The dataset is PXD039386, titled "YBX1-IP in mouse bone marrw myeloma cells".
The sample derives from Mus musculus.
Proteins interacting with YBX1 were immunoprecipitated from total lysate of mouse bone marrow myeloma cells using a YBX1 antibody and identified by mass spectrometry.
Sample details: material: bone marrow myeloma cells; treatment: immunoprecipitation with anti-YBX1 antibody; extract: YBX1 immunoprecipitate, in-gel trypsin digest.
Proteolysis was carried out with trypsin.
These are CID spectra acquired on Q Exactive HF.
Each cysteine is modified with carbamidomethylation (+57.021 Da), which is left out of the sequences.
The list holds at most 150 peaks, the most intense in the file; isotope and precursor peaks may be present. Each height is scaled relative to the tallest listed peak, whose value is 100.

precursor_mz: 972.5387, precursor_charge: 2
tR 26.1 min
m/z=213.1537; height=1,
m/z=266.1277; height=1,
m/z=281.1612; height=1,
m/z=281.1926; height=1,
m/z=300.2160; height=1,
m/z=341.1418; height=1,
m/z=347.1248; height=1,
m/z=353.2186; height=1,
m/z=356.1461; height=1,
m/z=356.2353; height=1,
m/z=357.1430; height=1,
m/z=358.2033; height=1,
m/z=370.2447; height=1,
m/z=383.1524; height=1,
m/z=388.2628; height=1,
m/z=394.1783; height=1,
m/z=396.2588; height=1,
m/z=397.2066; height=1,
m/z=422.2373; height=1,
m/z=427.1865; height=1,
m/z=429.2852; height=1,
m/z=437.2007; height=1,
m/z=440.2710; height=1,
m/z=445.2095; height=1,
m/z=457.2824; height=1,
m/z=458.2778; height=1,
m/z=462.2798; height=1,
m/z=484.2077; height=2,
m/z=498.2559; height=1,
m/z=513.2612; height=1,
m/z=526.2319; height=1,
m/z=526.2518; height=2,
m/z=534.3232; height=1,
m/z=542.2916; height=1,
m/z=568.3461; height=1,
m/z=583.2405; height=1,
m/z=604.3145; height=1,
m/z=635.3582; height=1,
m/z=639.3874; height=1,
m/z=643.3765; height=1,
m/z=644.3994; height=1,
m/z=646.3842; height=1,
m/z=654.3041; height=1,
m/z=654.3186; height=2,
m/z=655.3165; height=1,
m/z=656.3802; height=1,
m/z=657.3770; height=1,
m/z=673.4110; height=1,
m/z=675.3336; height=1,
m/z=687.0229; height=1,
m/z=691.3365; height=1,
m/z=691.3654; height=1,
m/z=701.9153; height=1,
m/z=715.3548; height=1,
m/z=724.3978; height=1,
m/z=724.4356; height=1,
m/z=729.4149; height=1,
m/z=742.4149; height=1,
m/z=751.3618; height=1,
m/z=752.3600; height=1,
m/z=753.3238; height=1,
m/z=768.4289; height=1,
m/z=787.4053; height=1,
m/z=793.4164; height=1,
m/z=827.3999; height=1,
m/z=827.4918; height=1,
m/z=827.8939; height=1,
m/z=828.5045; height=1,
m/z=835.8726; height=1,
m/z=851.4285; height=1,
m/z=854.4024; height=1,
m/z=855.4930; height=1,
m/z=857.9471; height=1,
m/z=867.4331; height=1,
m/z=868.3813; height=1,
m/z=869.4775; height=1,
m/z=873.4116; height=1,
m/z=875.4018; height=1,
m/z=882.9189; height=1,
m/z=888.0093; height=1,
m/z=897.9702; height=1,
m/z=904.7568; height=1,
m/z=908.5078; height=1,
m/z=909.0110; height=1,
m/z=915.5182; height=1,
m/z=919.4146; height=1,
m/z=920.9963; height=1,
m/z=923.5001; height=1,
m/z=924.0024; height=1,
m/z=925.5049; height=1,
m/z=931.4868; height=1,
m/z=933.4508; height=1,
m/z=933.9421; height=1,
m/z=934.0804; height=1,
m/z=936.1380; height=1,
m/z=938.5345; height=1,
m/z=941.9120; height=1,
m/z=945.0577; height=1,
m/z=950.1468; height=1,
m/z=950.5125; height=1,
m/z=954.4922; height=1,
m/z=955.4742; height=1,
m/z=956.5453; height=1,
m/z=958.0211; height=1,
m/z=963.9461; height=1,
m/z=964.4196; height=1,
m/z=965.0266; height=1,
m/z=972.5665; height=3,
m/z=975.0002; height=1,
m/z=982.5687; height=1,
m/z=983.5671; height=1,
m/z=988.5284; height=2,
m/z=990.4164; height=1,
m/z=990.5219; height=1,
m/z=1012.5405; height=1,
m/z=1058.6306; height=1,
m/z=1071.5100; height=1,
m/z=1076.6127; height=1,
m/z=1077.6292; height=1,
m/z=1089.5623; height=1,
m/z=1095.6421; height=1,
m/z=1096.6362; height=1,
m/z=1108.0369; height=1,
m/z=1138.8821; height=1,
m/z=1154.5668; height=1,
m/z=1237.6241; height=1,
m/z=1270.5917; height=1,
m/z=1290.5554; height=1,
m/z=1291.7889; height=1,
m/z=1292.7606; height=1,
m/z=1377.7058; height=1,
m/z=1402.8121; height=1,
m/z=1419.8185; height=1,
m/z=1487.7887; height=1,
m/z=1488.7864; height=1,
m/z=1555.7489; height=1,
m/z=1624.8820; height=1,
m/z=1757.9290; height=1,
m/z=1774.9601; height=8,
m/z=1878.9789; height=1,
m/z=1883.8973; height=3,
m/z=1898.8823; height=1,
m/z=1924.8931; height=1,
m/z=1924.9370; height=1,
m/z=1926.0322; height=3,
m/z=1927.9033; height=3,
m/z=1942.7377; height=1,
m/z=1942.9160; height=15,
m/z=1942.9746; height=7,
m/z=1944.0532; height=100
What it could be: {"KGLASPTSITPISSPLCSK": "60%"}
Precursor neutral mass: 1943.063 Da
Peak annotations:
m/z 281.1926: b3-H2O
m/z 353.2186: b4-NH3
m/z 370.2447: b4
m/z 394.1783: y3
m/z 429.2852: a5
m/z 457.2824: b5
m/z 604.3145: y5
m/z 691.3365: y6
m/z 724.3978: b8-H2O
m/z 742.4149: b8
m/z 855.4930: b9
m/z 938.5345: b10-H2O
m/z 956.5453: b10
m/z 988.5284: y9
m/z 1089.5623: y10
m/z 1487.7887: y14
m/z 1488.7864: y14 iso1
m/z 1944.0532: prec